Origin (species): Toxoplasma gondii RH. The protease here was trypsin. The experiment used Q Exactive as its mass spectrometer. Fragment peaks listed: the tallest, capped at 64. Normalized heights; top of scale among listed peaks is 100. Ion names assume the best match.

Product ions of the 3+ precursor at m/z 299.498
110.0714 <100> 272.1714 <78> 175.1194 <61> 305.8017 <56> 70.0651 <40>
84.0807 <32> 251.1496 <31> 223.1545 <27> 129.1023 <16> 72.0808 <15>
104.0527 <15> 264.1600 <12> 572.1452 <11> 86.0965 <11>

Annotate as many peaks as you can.
175.1194: y1 +R
272.1714: y2 +P
251.1496: b2 +HL
223.1545: a2
70.0651: P immonium
84.0807: K-NH3 immonium
86.0965: L/I immonium
104.0527: M immonium
110.0714: H immonium

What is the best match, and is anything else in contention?
HLKDMPR
P(correct): 90%
Other contenders: -

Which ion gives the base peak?
m/z: 110.0714 | Ion: H immonium | Description: the immonium ion of histidine

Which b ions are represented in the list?
b2.

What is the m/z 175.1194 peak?
The ion y1 accounts for m/z 175.1194: the last residue (R), charge 1+.